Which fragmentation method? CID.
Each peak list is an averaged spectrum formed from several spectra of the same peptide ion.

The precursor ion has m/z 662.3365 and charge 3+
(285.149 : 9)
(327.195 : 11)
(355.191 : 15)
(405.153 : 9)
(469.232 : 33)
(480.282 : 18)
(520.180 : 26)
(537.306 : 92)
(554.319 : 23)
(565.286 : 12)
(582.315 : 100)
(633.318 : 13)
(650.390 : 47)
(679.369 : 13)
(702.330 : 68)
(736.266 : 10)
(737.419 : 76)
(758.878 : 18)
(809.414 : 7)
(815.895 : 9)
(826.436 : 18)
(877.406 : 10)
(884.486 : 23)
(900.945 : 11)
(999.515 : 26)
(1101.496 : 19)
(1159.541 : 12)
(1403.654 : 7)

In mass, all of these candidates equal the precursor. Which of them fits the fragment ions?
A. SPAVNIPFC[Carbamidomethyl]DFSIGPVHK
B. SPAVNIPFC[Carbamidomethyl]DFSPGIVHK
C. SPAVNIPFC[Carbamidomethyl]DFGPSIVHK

A. Count the b and y ions that match: 18 for A, 16 for B and 15 for C.

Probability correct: 98%
Interpreted peaks: int. AVN (285.149), a4 (327.195), b4 (355.191), int. PFC[Carbamidomethyl] (405.153), b5 (469.232), y4 (480.282), int. PFC[Carbamidomethyl]D (520.180), y5 (537.306), a6 (554.319), b6-NH3 (565.286), b6 (582.315), y17³⁺ (633.318), y6 (650.390), b7 (679.369), y12²⁺ (702.330), y7 (737.419), y13²⁺ (758.878), b8-NH3 (809.414), y14²⁺ (815.895), b8 (826.436), y8 (884.486), y16²⁺ (900.945), y9 (999.515), b10 (1101.496), y10 (1159.541), y12 (1403.654)